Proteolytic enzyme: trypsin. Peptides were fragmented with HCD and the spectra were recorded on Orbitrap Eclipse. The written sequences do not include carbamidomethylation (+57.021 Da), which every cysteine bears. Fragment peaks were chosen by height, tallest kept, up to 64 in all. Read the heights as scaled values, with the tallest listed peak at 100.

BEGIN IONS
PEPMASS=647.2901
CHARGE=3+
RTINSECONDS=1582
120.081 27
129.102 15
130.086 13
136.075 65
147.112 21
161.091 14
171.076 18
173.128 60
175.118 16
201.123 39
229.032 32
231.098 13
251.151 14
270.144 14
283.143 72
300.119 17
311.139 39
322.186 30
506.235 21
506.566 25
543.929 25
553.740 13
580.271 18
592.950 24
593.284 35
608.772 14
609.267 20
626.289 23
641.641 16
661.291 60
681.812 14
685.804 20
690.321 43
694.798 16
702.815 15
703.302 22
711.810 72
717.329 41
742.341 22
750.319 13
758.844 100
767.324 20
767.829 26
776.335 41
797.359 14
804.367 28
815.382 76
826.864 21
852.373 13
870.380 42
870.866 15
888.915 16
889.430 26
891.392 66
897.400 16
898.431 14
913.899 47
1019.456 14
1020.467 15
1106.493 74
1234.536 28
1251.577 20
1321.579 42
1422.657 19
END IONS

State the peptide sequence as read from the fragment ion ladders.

Precursor m/z = 647.2901, charge = 3+, neutral mass = 1938.848 Da.

Starting from water plus a proton (19.018), the y series reads from the C-terminus:
y1 175.118: +156.100 = R
y2 322.186: +147.068 = F
y4 580.271: +258.085 = a gap consistent with E + E
y5 717.329: +137.058 = H
y6 804.367: +87.038 = S
y7 891.392: +87.025 = S
y8 1019.456: +128.064 = Q
y9 1106.493: +87.037 = S
y10 1234.536: +128.043 = Q
y11 1321.579: +87.043 = S
From the last y ion up to MH+: 618.28 = residues not identified by this step

Result: <gap 618.28>SQSQSSH<gap 258.085>FR, incomplete where a mass is shown.

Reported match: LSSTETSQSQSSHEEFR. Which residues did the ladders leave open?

The gap of 618.28 is LSSTET, calculated 618.286.
The gap of 258.085 is EE, calculated 258.085.
The whole peptide comes to 1938.856 Da, against 1938.848 measured.

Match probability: 99%
Fragment assignments: 120.081: imm. F, 173.128: a2, 175.118: y1, 201.123: b2, 231.098: int(TE), 270.144: b3-H2O, 322.186: y2, 553.740: y9++, 580.271: y4, 608.772: y10-H2O++, 609.267: y10-NH3++, 661.291: y11++, 702.815: y12-H2O++, 703.302: y12-NH3++, 711.810: y12++, 717.329: y5, 767.324: y13-H2O++, 767.829: y13-NH3++, 776.335: y13++, 804.367: y6, 826.864: y14++, 870.380: y15++, 891.392: y7, 913.899: y16++, 1019.456: y8, 1020.467: y8 13C, 1106.493: y9, 1234.536: y10, 1321.579: y11